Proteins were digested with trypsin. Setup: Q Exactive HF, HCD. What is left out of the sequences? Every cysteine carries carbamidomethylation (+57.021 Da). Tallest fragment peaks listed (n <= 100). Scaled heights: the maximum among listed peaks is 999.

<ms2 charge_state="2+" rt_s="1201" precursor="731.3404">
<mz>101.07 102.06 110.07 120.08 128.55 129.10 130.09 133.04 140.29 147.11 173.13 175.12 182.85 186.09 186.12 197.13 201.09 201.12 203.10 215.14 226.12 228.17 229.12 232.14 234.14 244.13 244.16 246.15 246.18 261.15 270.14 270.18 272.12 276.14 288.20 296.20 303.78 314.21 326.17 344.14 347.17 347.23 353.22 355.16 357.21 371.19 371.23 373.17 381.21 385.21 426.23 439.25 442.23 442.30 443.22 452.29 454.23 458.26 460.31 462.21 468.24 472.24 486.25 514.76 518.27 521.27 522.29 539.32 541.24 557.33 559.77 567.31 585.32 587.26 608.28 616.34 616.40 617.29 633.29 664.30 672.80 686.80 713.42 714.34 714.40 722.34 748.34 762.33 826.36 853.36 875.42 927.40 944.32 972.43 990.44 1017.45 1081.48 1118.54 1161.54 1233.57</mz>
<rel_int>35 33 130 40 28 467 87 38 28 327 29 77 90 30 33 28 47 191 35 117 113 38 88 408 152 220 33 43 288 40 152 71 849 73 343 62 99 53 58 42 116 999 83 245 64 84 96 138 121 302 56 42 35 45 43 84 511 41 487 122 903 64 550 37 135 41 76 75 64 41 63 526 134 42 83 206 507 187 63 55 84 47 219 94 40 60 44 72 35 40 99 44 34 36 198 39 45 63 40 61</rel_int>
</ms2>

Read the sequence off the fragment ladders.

Precursor m/z 731.3404, charge 2+, neutral mass 1460.666 Da.

Reading the y ions from the C-terminus, with water plus a proton (19.018) as the start:
y1 147.11: +128.09 = K
y2 234.14: +87.03 = S
y3 381.21: +147.07 = F
y4 518.27: +137.06 = H
y5 633.29: +115.02 = D
y6 762.33: +129.04 = E
y7 875.42: +113.09 = L/I
y8 990.44: +115.02 = D
y9 1118.54: +128.10 = K
y10 1233.57: +115.03 = D
From the final y ion to the whole peptide (MH+): 228.10 = possibly D + L/I, or E + V, or M + P, or N + N (order not shown)

Starting from a proton (1.007), the b series reads from the N-terminus:
b2 229.12: +228.11 = possibly D + L/I, or E + V, or M + P (order not shown)
b3 344.14: +115.02 = D
b4 472.24: +128.10 = K
b5 587.26: +115.02 = D
b ion 1081.48: +494.22 = unidentified residues
From the last b ion to the whole peptide (MH+, less water): 362.18 = unidentified residues

That gives <gap 228.11>DKDLEDHFSK; these steps do not settle the rest. I and L are not distinguished.

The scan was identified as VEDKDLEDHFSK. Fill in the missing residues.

VE accounts for the 228.11 gap (calc. 228.111).
The whole peptide comes to 1460.678 Da, against 1460.666 measured.

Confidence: almost certain
Peaks accounted for:
mz,ion
486.25,internal KDLE
454.23,b4-18
129.10,y1-18
147.11,y1
355.16,internal EDK-18
990.44,y8
201.12,a2
617.29,y10(2+)
234.14,y2
373.17,internal EDK
518.27,y4
110.07,imm(H)
381.21,y3
875.42,y7
229.12,b2
130.09,y1-17
672.80,y11-18(2+)
608.28,y10-18(2+)
762.33,y6
472.24,b4
541.24,b9(2+)
357.21,internal KDL
559.77,y9(2+)
633.29,y5
1118.54,y9
1233.57,y10
722.34,precursor-18(2+)
1081.48,b9
344.14,b3
587.26,b5
120.08,imm(F)
972.43,y8-18
102.06,imm(E)